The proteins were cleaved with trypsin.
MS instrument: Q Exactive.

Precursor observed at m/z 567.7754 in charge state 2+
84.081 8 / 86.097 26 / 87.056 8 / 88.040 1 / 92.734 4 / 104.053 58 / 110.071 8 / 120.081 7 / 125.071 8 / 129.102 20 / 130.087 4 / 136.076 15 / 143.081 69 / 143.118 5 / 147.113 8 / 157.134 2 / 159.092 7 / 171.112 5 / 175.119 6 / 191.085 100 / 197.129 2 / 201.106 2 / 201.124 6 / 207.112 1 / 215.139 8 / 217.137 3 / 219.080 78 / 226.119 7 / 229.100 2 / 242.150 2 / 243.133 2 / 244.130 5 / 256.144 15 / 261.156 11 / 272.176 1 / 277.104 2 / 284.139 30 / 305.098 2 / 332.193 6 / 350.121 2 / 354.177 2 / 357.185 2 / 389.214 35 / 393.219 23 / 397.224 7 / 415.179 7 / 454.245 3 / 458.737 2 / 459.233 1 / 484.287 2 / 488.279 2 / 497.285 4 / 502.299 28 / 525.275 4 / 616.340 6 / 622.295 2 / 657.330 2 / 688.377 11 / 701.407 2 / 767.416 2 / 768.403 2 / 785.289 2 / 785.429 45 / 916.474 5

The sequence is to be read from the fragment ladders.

The precursor at m/z 567.7754, charge 2+, has a neutral mass of 1133.536 Da.

From a start of water plus a proton (19.018), the y ions read from the C-terminal end:
y1 147.113: +128.095 = K
y2 261.156: +114.043 = N
y3 332.193: +71.037 = A
y4 389.214: +57.021 = G
y5 502.299: +113.085 = L/I
y6 688.377: +186.078 = W
y7 785.429: +97.052 = P
y8 916.474: +131.045 = M
Delta mass, final y ion to intact peptide (MH+): 218.07 = a mass that would fit A + M(+15.99), or M + S

b series | from N-terminus | start H+ (1.007):
b2 219.080: +218.073 = a mass that would fit A + M(+15.99), or M + S
b3 350.121: +131.041 = M

From these steps alone: [218.073 Da]MPWLGANK. Read L as L or I.

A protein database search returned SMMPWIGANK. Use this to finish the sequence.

218.073 Da is SM, whose residues add up to 218.073.
Whole peptide: calculated 1133.536 Da, measured 1133.536.

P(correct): 0.99
Fragment matches: imm(K-NH3) 84.081 | imm(L/I) 86.097 | imm(N) 87.056 | imm(M) 104.053 | y1-H2O+ 129.102 | y1-NH3+ 130.087 | internal IG-CO 143.118 | y1+ 147.113 | imm(W) 159.092 | internal IG 171.112 | a2+ 191.085 | internal MP-CO 201.106 | b2+ 219.080 | internal MP 229.100 | internal IGA 242.150 | y2-NH3+ 244.130 | internal PW-CO 256.144 | y2+ 261.156 | internal PW 284.139 | y3+ 332.193 | b3+ 350.121 | y4+ 389.214 | y7++ 393.219 | internal PWI 397.224 | internal MPW 415.179 | internal PWIG 454.245 | y8++ 458.737 | y5+ 502.299 | y6+ 688.377 | y7-NH3+ 768.403 | y7+ 785.429 | y8+ 916.474